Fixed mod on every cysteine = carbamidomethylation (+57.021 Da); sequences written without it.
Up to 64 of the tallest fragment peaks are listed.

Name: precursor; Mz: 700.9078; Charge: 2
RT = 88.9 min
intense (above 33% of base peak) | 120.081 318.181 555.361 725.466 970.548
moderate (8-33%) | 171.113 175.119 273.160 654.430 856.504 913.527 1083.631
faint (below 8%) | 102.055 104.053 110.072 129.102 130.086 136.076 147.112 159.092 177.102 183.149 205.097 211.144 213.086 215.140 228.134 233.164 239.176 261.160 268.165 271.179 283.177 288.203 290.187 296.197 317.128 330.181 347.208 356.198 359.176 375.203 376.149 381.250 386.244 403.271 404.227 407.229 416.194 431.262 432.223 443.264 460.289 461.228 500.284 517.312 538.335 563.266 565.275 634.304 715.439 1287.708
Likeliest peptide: LGFLGGMAVPAVIR
Estimated probability: 99%
Modified residues: none
Formula: C65H109N17O15S
Calculated monoisotopic mass: 1399.8010 Da
Mass error: +0.1 ppm
Matched intensity: 83%
Precursor neutral mass: 1399.801 Da
Annotated peaks: 970.55 y10, 120.08 imm F, 555.36 y5, 318.18 b3, 725.47 y7, 913.53 y9, 1083.63 y11, 654.43 y6, 856.50 y8, 175.12 y1, 171.11 b2, 233.16 int FL-CO, 403.27 a4, 538.34 y5-NH3, 228.13 int LGG, 375.20 int GFLG, 268.17 int AVP, 205.10 int GF, 288.20 y2, 317.13 int GGMA, 104.05 imm M, 177.10 int GF-CO, 261.16 int FL, 290.19 a3, 1287.71 y13, 431.26 b4, 381.25 int PAVI, 359.18 int LGGM, 271.18 y2-NH3

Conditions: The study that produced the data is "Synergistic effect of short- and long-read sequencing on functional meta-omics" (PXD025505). Recorded for this sample: organism: human gut metagenome; material: feces; clinical group: healthy; extract: protein fraction from sequential DNA/RNA/protein extraction, in-gel tryptic digest. For digestion, trypsin was used. Recorded on Q Exactive HF.